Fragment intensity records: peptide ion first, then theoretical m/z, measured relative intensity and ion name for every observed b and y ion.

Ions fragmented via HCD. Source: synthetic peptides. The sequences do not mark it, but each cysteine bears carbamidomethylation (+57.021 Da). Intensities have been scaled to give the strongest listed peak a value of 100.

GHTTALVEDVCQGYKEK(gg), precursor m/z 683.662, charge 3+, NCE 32
pico 195.088 intens. 37 = b2 | pico 261.156 intens. 18 = y1 | pico 296.135 intens. 15 = b3 | pico 340.690 intens. 7 = b7++ | pico 390.198 intens. 16 = y2 | pico 397.183 intens. 7 = b4 | pico 468.220 intens. 29 = b5 | pico 513.737 intens. 11 = y7++ | pico 518.293 intens. 57 = y3 | pico 581.304 intens. 85 = b6
pico 680.373 intens. 63 = b7 | pico 681.357 intens. 42 = y4 | pico 738.378 intens. 80 = y5 | pico 791.383 intens. 9 = y12++ | pico 809.415 intens. 20 = b8 | pico 866.437 intens. 18 = y6 | pico 924.442 intens. 100 = b9 | pico 1023.511 intens. 30 = b10 | pico 1026.467 intens. 48 = y7 | pico 1369.605 intens. 7 = y10

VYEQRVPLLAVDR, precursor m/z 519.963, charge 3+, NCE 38
pico 175.119 intens. 78 = y1 | pico 263.139 intens. 13 = b2 | pico 290.146 intens. 8 = y2 | pico 338.674 intens. 11 = b5++ | pico 388.208 intens. 3 = b6++ | pico 389.214 intens. 17 = y3 | pico 392.240 intens. 4 = y7++ | pico 436.735 intens. 1 = b7++ | pico 460.251 intens. 51 = y4 | pico 519.825 intens. 9 = y9++
pico 573.336 intens. 52 = y5 | pico 583.854 intens. 68 = y10++ | pico 648.375 intens. 100 = y11++ | pico 676.341 intens. 33 = b5 | pico 686.420 intens. 18 = y6 | pico 729.907 intens. 91 = y12++ | pico 775.410 intens. 13 = b6 | pico 783.472 intens. 71 = y7 | pico 882.541 intens. 17 = y8 | pico 985.547 intens. 8 = b8

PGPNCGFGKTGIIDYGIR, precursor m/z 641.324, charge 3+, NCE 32
pico 155.081 intens. 26 = b2 | pico 175.119 intens. 28 = y1 | pico 252.134 intens. 2 = b3 | pico 288.203 intens. 5 = y2 | pico 345.224 intens. 9 = y3 | pico 366.177 intens. 18 = b4 | pico 508.288 intens. 100 = y4 | pico 508.735 intens. 15 = b10++ | pico 526.208 intens. 6 = b5 | pico 537.245 intens. 12 = b11++
pico 568.327 intens. 5 = y10++ | pico 583.229 intens. 8 = b6 | pico 593.787 intens. 5 = b12++ | pico 596.838 intens. 8 = y11++ | pico 623.315 intens. 71 = y5 | pico 698.883 intens. 12 = y13++ | pico 707.843 intens. 11 = b14++ | pico 730.298 intens. 17 = b7 | pico 736.399 intens. 85 = y6 | pico 778.898 intens. 18 = y14++
pico 787.319 intens. 8 = b8 | pico 835.920 intens. 11 = y15++ | pico 849.483 intens. 20 = y7 | pico 884.446 intens. 18 = y16++ | pico 906.504 intens. 68 = y8 | pico 912.957 intens. 35 = y17++ | pico 915.414 intens. 20 = b9 | pico 1007.552 intens. 57 = y9 | pico 1073.483 intens. 3 = b11 | pico 1186.567 intens. 3 = b12
pico 1192.668 intens. 11 = y11 | pico 1339.737 intens. 3 = y12